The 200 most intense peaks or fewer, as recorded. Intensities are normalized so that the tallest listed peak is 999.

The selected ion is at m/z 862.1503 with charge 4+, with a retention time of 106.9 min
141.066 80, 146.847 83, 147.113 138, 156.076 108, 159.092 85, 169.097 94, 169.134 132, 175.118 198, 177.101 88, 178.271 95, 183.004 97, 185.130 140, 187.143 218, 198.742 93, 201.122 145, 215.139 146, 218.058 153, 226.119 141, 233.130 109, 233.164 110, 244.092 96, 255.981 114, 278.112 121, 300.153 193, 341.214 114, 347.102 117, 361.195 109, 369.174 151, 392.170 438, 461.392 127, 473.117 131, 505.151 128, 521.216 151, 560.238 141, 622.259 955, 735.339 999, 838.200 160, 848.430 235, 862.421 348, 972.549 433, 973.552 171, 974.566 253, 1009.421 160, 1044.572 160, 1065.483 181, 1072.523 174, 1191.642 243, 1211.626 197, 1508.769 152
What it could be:
1. ADLYNEDLEFVQFHPTGIYGAGC[+57.0215]LITEGC[+57.0215]R, probability 0.90
PTMs: carbamidomethylation on C23 and carbamidomethylation on C29
Molecular formula: C152H225N39O49S2
Error: -1.0 ppm
Cleavages seen: 8 of 29
Source protein: FAD-dependent oxidoreductase 2 FAD-binding domain-containing protein (g.39757, A0A1B6GX47)
Observed mass: 3444.572 Da
Stretches of unproven order: A1-L3, Y4-A21, G22-C23, G28-C29
Explained peaks: y6 = 735.339, y5 = 622.259, y3 = 392.170, y7 = 848.430, y1 = 175.118, b3 = 300.153, y9 = 1065.483, y4 = 521.216, b5-NH3 = 560.238, internal EGC[+57.0215] = 347.102

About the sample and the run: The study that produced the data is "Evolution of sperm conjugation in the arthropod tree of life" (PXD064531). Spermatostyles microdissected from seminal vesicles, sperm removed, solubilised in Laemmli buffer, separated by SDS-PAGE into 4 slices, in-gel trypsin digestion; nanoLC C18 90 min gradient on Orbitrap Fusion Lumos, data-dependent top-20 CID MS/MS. Sample details: organism: Cuerna striata; material: spermatostyles (pooled from several males); extract: SDS-PAGE gel slice, in-gel tryptic digest; fraction: gel slice 3. Digestion protease: trypsin. Spectra were acquired on Orbitrap Fusion Lumos.